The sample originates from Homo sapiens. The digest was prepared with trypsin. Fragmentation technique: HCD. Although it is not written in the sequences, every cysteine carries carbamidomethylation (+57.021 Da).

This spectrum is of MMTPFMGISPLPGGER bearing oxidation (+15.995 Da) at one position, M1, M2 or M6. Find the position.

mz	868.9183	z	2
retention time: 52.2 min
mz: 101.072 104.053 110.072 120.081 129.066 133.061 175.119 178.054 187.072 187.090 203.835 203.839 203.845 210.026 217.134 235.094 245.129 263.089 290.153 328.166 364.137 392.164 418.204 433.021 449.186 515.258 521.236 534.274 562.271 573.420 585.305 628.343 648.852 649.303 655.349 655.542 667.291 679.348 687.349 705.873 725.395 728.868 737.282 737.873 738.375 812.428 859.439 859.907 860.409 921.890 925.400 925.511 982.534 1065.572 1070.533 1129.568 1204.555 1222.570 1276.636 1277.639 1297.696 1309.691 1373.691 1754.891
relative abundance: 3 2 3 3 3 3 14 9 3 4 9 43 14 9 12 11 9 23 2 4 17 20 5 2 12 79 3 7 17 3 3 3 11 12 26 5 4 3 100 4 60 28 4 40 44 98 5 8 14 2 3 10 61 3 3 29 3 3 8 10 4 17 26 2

Putting the modification on M6 matches y13^2+ at 687.349, y14^2+ at 737.873 and y11 at 1129.568; putting it on M2 does not. Agreement with y13^2+ at 687.349, y14^2+ at 737.873 and y11 at 1129.568 is found for M6 but not for M1. M6 bears the modification, and the peptide is MMTPFM[Oxidation]GISPLPGGER.

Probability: 0.99
Annotated peaks: 175.119 y1 | 418.204 y4 | 515.258 y5 | 628.343 y6 | 725.395 y7 | 812.428 y8 | 925.511 y9 | 982.534 y10 | 1129.568 y11 | 1276.636 y12 | 1373.691 y13 | 687.349 y13^2+ | 737.873 y14^2+ | 263.089 b2 | 364.137 b3 | 925.400 b8 | 1222.570 b11 | 1065.572 y11-CH4SO | 1309.691 y13-CH4SO | 655.349 y13-CH4SO^2+ | 705.873 y14-CH4SO^2+ | 728.868 y14-H2O^2+ | 737.282 b6-H2O | 1204.555 b11-H2O | 235.094 a2 | 859.907 p-H2O^2+ | 187.072 internal-GE | 217.134 internal-PF-CO | 245.129 internal-PF | 392.164 internal-PFM[Oxidation] | 449.186 internal-PFM[Oxidation]G | 562.271 internal-PFM[Oxidation]GI | 649.303 internal-PFM[Oxidation]GIS | 104.053 immonium M | 120.081 immonium F | 738.375 y14^2+ isotope | 860.409 p-H2O^2+ isotope | 1277.639 y12 isotope